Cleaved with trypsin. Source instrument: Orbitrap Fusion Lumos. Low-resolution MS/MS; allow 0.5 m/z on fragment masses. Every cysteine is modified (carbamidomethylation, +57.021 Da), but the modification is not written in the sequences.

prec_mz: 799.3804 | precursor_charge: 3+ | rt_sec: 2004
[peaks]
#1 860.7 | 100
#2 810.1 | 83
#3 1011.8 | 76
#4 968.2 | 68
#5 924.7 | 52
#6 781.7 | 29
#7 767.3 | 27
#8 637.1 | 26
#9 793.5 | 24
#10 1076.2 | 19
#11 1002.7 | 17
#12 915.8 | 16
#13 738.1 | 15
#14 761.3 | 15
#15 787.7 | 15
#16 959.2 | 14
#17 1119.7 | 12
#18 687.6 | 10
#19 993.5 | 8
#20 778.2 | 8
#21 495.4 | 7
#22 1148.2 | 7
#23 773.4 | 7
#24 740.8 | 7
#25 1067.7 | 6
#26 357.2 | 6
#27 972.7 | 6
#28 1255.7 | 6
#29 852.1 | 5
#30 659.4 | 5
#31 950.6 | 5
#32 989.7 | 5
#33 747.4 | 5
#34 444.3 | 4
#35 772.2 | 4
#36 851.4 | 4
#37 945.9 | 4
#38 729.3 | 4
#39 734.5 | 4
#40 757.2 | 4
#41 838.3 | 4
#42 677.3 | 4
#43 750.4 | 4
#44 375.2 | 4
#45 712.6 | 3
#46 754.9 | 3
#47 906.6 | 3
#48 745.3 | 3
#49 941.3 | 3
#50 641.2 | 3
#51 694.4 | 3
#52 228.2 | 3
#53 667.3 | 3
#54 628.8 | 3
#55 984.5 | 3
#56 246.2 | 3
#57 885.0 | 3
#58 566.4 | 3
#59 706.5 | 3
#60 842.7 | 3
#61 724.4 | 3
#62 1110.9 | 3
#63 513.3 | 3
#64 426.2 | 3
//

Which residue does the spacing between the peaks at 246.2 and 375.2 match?
Peak-to-peak difference 129.0; matches glutamate (E), residue mass 129.0.

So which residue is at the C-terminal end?
Arginine [R].

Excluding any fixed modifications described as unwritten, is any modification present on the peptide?
No, nothing to report.

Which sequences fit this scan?
TGSESSQTGSTTPSVGTGPTGRTSR
Probability: 0.99

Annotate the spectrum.
228.2 = b3-H2O; 246.2 = b3; 357.2 = b4-H2O; 375.2 = b4; 444.3 = b5-H2O; 637.1 = y13 2+; 687.6 = y14 2+; 738.1 = y15 2+; 761.3 = b8-NH3; 781.7 = y16 2+; 793.5 = p-H2O 3+; 810.1 = y17 2+; 860.7 = y18 2+ or b19 2+; 915.8 = y19-H2O 2+ or y19-NH3 2+; 924.7 = y19 2+; 959.2 = y20-H2O 2+; 968.2 = y20 2+; 1002.7 = y21-H2O 2+; 1011.8 = y21 2+; 1076.2 = y22 2+; 1119.7 = y23 2+; 1148.2 = y24 2+

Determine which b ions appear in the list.
b3 and b4.

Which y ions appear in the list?
y13, y14, y15, y16, y17, y19, y20, y21, y22, y23 and y24.

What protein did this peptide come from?
Eukaryotic translation initiation factor 4B (EIF4B, A0A6J0SHE3), residues 419 to 443.

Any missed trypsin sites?
Uncut after R22; total 1.